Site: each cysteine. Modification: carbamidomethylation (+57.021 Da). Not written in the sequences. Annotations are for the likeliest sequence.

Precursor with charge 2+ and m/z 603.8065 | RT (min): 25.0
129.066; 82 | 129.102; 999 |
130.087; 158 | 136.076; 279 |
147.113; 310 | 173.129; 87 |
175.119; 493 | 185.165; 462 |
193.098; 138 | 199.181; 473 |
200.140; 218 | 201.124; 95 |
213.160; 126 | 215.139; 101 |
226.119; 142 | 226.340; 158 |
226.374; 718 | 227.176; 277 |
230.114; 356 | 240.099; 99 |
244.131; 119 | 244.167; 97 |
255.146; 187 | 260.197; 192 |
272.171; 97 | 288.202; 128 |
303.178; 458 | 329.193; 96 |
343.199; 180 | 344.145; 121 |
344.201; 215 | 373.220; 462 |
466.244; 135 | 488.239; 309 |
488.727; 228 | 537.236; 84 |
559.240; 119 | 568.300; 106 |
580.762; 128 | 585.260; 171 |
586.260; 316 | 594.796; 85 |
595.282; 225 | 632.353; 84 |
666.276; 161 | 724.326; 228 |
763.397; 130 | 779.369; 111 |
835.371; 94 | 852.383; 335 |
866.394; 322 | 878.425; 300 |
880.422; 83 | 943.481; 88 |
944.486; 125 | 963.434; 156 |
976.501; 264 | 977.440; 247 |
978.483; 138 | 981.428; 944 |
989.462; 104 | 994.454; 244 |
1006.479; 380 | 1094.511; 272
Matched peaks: 129.102 is y1-H2O | 130.087 is y1-NH3 | 147.113 is y1 | 185.165 is a2 | 213.160 is b2 | 488.727 is y8-H2O 2+ | 537.236 is y4 | 594.796 is precursor-H2O 2+ | 666.276 is y5 | 779.369 is y6 | 866.394 is y7 | 994.454 is y8
Top hit: LVQSLEECTK (95%)
Mass error: +1.9 ppm
Intensity explained: 22%
Cleavages seen: 6 of 9
Protein's organism: Homo sapiens
Neutral mass: 1205.598 Da
Cleavage: one end was not made by the enzyme
Residues whose order the peaks leave open: L1-V2, E7-T9

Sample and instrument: The sample is from Homo sapiens. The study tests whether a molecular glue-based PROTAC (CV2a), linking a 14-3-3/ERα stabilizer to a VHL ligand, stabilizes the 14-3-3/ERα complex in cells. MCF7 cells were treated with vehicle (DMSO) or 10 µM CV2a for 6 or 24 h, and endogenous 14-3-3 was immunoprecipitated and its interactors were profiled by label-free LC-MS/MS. Recorded for this sample: strain: MCF7; material: cells; extract: pan-14-3-3 immunoprecipitation. Proteins were proteolysed with trypsin. Instrument: Orbitrap Exploris 480; fragmentation: HCD.